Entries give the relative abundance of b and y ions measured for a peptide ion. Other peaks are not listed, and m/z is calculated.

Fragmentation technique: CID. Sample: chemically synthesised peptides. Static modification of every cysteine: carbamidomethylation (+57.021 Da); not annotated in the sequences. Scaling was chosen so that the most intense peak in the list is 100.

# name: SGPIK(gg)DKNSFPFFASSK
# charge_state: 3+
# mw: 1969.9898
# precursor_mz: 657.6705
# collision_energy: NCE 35
(242.114,2.00)(b3+) (355.198,3.00)(b4+)
(392.214,29.00)(y4+) (420.732,2.00)(b7++)
(465.740,5.00)(y8++) (477.754,7.00)(b8++)
(509.256,2.00)(y9++) (521.270,7.00)(b9++)
(539.282,7.00)(y5+) (566.277,2.00)(y10++)
(594.804,54.98)(b10++) (597.336,9.00)(b5+)
(630.325,6.00)(y11++) (643.330,4.00)(b11++)
(686.351,7.00)(y6+) (687.838,7.00)(y12++)
(712.362,4.00)(b6+) (716.865,2.00)(b12++)
(783.404,100.00)(y7+) (790.399,3.00)(b13++)
(808.907,18.99)(y13++) (825.917,1.00)(b14++)
(840.457,4.00)(b7+) (865.449,5.00)(y14++)
(912.949,2.00)(b16++) (913.975,5.00)(y15++)
(930.472,9.00)(y8+) (942.486,2.00)(y16++)
(954.500,1.00)(b8+) (1017.504,6.00)(y9+)
(1041.532,2.00)(b9+) (1131.547,3.00)(y10+)
(1188.601,7.00)(b10+)

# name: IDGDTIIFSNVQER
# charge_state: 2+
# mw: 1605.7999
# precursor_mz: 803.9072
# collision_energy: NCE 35
(286.140,1.00)(b3+) (304.162,3.00)(y2+)
(401.167,8.00)(b4+) (432.220,12.00)(y3+)
(502.214,12.00)(b5+) (531.289,9.00)(y4+)
(615.298,32.01)(b6+) (645.331,18.99)(y5+)
(661.341,3.00)(y11++) (689.852,3.00)(y12++)
(728.383,24.00)(b7+) (732.363,54.00)(y6+)
(747.365,7.00)(y13++) (875.451,17.00)(b8+)
(879.432,100.00)(y7+) (962.483,3.00)(b9+)
(992.516,93.99)(y8+) (1076.526,5.00)(b10+)
(1105.600,16.00)(y9+) (1175.594,7.00)(b11+)
(1206.648,7.00)(y10+) (1303.653,3.00)(b12+)
(1378.696,1.00)(y12+) (1432.695,3.00)(b13+)

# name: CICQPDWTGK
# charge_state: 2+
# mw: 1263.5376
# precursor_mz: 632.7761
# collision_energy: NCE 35
(204.134,4.00)(y2+) (274.122,23.00)(b2+)
(305.182,11.00)(y3+) (416.203,2.00)(y7++)
(434.153,24.00)(b3+) (491.261,15.00)(y4+)
(496.219,14.00)(y8++) (552.761,3.00)(y9++)
(562.211,33.01)(b4+) (606.288,4.00)(y5+)
(703.341,100.00)(y6+) (774.291,6.00)(b6+)
(831.400,18.99)(y7+) (960.370,10.00)(b7+)
(991.430,89.99)(y8+) (1061.418,7.00)(b8+)
(1118.439,2.00)(b9+)

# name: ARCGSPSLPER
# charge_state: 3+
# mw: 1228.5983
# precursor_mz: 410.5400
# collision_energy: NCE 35
(175.119,7.00)(y1+) (201.111,18.01)(y3++)
(228.146,1.00)(b2+) (257.653,6.00)(y4++)
(266.618,15.00)(b5++) (301.169,2.00)(y5++)
(304.162,3.00)(y2+) (315.145,6.00)(b6++)
(349.695,60.99)(y6++) (358.661,10.00)(b7++)
(388.176,8.00)(b3+) (393.211,5.00)(y7++)
(401.214,100.00)(y3+) (415.203,9.00)(b8++)
(445.198,1.00)(b4+) (463.729,1.00)(b9++)
(501.737,2.00)(y9++) (514.298,49.00)(y4+)
(528.251,3.00)(b10++) (532.230,33.01)(b5+)
(601.330,6.00)(y5+) (698.383,9.00)(y6+)
(716.314,4.00)(b7+) (829.398,4.00)(b8+)

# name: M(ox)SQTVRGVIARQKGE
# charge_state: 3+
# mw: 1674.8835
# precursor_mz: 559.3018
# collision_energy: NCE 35
(205.082,9.30)(y2+) (235.075,6.98)(b2+)
(333.177,3.49)(y3+) (344.690,4.65)(y6++)
(360.179,4.65)(b6++) (363.133,5.81)(b3+)
(388.690,6.98)(b7++) (401.233,16.28)(y7++)
(438.224,6.98)(b8++) (461.235,4.65)(y4+)
(464.181,4.65)(b4+) (479.277,6.98)(y9++)
(494.766,9.30)(b9++) (530.284,2.33)(b10++)
(606.862,23.25)(y11++) (608.335,9.30)(b11++)
(617.337,10.47)(y5+) (657.386,76.76)(y12++)
(672.364,12.79)(b12++) (688.374,34.89)(y6+)
(719.350,3.49)(b6+) (721.415,100.00)(y13++)
(736.412,41.87)(b13++) (764.931,93.02)(y14++)
(776.372,5.81)(b7+) (801.458,40.70)(y7+)
(875.440,13.95)(b8+) (900.526,1.16)(y8+)
(957.548,4.65)(y9+) (988.524,1.16)(b9+)

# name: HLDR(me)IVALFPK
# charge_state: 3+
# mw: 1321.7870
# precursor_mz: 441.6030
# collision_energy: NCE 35
(147.113,3.00)(y1+) (183.592,3.00)(b3++)
(244.166,24.00)(y2+) (251.150,7.00)(b2+)
(252.663,8.00)(y4++) (268.651,5.00)(b4++)
(288.181,2.00)(y5++) (325.193,3.00)(b5++)
(337.715,4.00)(y6++) (366.177,9.00)(b3+)
(374.727,12.00)(b6++) (391.234,7.00)(y3+)
(394.257,3.00)(y7++) (410.245,34.01)(b7++)
(466.787,77.00)(b8++) (479.316,15.00)(y8++)
(504.318,6.00)(y4+) (536.294,2.00)(b4+)
(536.829,58.01)(y9++) (540.322,100.00)(b9++)
(575.355,14.00)(y5+) (588.848,7.00)(b10++)
(593.371,64.01)(y10++) (649.378,2.00)(b5+)
(674.424,1.00)(y6+) (748.446,3.00)(b6+)
(787.508,1.00)(y7+) (819.484,4.00)(b7+)
(932.568,13.00)(b8+) (1079.636,3.00)(b9+)

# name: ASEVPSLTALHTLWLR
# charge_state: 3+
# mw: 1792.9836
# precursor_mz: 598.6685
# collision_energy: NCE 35
(288.119,4.00)(b3+) (387.187,9.00)(b4+)
(469.782,5.00)(y7++) (555.825,1.00)(y9++)
(587.366,3.00)(y4+) (655.883,1.00)(y11++)
(704.409,100.00)(y12++) (753.943,16.00)(y13++)
(818.464,23.00)(y14++) (861.981,2.00)(y15++)

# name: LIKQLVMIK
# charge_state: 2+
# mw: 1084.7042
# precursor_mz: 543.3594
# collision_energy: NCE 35
(227.175,6.00)(b2+) (242.168,3.00)(b4++)
(245.657,1.00)(y4++) (260.197,6.00)(y2+)
(302.199,2.00)(y5++) (348.244,1.00)(b6++)
(355.270,4.00)(b3+) (391.237,16.00)(y3+)
(413.765,1.00)(b7++) (430.275,100.00)(y7++)
(470.307,4.00)(b8++) (483.329,9.00)(b4+)
(486.817,25.00)(y8++) (490.306,13.00)(y4+)
(596.413,5.00)(b5+) (603.390,15.00)(y5+)
(695.481,9.00)(b6+) (731.448,47.00)(y6+)
(826.522,12.00)(b7+) (859.543,50.00)(y7+)
(939.606,18.01)(b8+) (972.627,1.00)(y8+)

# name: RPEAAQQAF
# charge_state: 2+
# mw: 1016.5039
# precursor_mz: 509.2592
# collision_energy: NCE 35
(166.086,6.00)(y1+) (237.123,7.00)(y2+)
(254.161,2.00)(b2+) (327.172,2.00)(b6++)
(365.182,3.00)(y3+) (391.201,20.00)(b7++)
(426.720,100.00)(b8++) (454.241,1.00)(b4+)
(493.241,2.00)(y4+) (525.278,3.00)(b5+)
(653.337,7.00)(b6+) (764.357,1.00)(y7+)
(781.395,14.00)(b7+) (852.432,12.00)(b8+)

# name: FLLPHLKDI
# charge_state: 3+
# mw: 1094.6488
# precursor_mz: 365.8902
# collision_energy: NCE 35
(247.129,2.00)(y2+) (261.160,15.00)(b2+)
(304.681,3.00)(b5++) (313.187,38.99)(y5++)
(374.244,1.00)(b3+) (375.224,2.00)(y3+)
(418.255,100.00)(y7++) (474.797,28.00)(y8++)
(482.784,2.00)(b8++) (488.308,6.00)(y4+)
(625.367,3.00)(y5+) (722.420,9.00)(y6+)